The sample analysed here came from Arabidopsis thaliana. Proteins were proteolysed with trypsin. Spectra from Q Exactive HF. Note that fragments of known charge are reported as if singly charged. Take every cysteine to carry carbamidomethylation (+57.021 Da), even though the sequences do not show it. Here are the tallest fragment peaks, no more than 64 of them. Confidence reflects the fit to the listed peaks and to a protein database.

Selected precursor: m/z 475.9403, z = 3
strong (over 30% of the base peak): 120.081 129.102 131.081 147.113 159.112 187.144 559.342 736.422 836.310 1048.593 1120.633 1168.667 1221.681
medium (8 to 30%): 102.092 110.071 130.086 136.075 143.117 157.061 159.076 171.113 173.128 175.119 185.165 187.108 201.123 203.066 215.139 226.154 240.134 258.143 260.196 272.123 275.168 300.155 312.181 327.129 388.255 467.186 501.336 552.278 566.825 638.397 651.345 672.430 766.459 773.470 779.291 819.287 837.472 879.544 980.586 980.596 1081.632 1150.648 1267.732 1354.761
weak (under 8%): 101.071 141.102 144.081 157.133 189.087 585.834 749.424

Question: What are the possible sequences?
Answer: ASVSTTLQHILQK
P(correct): 99%

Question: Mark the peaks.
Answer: 1168.667: y10, 129.102: y1-H2O, 147.113: y1, 131.081: a2, 1267.732: y11, 159.076: b2, 1081.632: y9, 980.586: y8, 240.134: b3-H2O, 130.086: y1-NH3, 638.397: y5, 388.255: y3, 766.459: y6, 879.544: y7, 258.143: b3, 275.168: y2, 1354.761: y12, 501.336: y4, 1150.648: y10-H2O, 110.071: imm H, 749.424: y6-NH3, 101.071: imm Q